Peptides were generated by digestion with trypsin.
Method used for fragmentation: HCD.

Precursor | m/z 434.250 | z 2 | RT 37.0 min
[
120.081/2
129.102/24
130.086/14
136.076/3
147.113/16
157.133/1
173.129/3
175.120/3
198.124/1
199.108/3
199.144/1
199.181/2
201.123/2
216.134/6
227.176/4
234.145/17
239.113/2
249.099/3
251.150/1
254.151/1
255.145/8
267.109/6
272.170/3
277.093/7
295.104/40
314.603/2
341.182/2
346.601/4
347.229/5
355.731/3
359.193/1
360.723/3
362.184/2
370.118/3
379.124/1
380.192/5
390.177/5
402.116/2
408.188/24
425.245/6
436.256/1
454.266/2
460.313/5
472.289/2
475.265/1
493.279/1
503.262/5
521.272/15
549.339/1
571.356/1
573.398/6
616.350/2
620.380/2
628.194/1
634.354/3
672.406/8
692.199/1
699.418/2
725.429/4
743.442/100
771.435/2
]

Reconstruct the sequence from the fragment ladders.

From precursor m/z 434.250 and charge 2+, the neutral mass comes to 866.485 Da.

y ladder (C-terminus first), start = water + proton (19.018):
y1 147.113: +128.095 = K
y2 234.145: +87.032 = S
y3 347.229: +113.084 = L/I
y4 460.313: +113.084 = L/I
y5 573.398: +113.085 = L/I
The last y ion falls 294.09 short of MH+, which corresponds to a gap that may be F + M(+15.99), or M + Y (this step gives no order)

For the b series, read from the N-terminus and start from a proton (1.007):
b2 295.104: +294.097 = a gap that may be F + M(+15.99), or M + Y (this step gives no order)
b3 408.188: +113.084 = L/I
b4 521.272: +113.084 = L/I
b5 634.354: +113.082 = L/I
Last b ion to MH+ minus water: 215.13 = a gap that may be K + S (this step gives no order)

Result: [gap 294.097]LLLSK, incomplete where a mass is shown. Each L may be isoleucine.

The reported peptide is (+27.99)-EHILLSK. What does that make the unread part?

- (+27.99)-EH: calculated 294.096, observed 294.097
The peptide's calculated mass is 866.486 Da.

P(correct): 0.85
Explained peaks:
* 129.102 = y(1)-18
* 130.086 = y(1)-17
* 147.113 = y(1)
* 173.129 = internal LS-28
* 199.181 = internal IL-28
* 201.123 = internal LS
* 216.134 = y(2)-18
* 227.176 = internal IL
* 234.145 = y(2)
* 251.150 = internal HI
* 267.109 = a(2)
* 277.093 = b(2)-18
* 295.104 = b(2)
* 347.229 = y(3)
* 355.731 = y(6)^2
* 380.192 = a(3)
* 390.177 = b(3)-18
* 408.188 = b(3)
* 425.245 = prec-18^2
* 460.313 = y(4)
* 493.279 = a(4)
* 503.262 = b(4)-18
* 521.272 = b(4)
* 573.398 = y(5)
* 616.350 = b(5)-18
* 634.354 = b(5)